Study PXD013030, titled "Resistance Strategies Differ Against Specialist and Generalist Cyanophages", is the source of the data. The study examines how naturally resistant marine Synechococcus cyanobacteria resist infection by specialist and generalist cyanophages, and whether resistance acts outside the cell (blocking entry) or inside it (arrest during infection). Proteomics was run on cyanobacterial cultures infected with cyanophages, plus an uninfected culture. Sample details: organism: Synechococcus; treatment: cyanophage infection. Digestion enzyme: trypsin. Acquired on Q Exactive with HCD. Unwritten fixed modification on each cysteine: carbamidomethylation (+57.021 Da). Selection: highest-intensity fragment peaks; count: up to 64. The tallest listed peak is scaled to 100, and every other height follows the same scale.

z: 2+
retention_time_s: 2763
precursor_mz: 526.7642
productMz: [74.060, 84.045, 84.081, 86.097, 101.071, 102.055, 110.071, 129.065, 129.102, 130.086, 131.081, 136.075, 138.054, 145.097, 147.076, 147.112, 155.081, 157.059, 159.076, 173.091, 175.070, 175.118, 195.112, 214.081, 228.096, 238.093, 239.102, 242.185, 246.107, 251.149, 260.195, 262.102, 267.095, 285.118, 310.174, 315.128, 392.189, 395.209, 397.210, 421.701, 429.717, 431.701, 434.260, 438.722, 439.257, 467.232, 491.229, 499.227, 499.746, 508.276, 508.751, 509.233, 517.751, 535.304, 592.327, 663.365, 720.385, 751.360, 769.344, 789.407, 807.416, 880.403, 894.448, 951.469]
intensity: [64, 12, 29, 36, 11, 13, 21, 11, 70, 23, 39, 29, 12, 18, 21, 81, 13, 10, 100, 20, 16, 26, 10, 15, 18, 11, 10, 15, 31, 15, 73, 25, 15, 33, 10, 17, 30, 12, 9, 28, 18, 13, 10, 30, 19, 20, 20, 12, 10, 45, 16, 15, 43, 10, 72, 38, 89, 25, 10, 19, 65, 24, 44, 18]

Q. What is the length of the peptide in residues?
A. The peptide has 12 residues.

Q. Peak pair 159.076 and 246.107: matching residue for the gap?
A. A residue mass of 87.032, that of serine (S), matches the observed gap of 87.031.

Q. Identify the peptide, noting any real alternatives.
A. TGSSGAGTSTVK
Match confidence: 0.99

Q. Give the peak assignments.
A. a1 at 74.060, immonium K-NH3 at 84.081, int(GA-CO) at 101.071, int(GA) at 129.065, y1-H2O at 129.102, y1-NH3 at 130.086, a2 at 131.081, int(SS-CO) at 147.076, y1 at 147.112, int(SS-H2O) at 157.059, b2 at 159.076, int(SS) at 175.070, b3-H2O at 228.096, b3 at 246.107, b4-H2O at 315.128, y9-H2O²⁺ at 395.209, y4 at 434.260, y10-H2O²⁺ at 438.722, y11-H2O²⁺ at 467.232, precursor-H2O²⁺ at 517.751, y5 at 535.304, y6 at 592.327, y7 at 663.365, y8 at 720.385, y9-H2O at 789.407, y9 at 807.416, y10 at 894.448, y11 at 951.469

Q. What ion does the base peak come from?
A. m/z 159.076, ion b2, the first 2 residues (TG), charge 1+.

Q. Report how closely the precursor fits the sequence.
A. The error is -0.7 ppm, given a calculated m/z of 526.7646.

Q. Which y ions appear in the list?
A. y1, y4, y5, y6, y7, y8, y9, y10 and y11.

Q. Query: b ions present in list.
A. b2 and b3.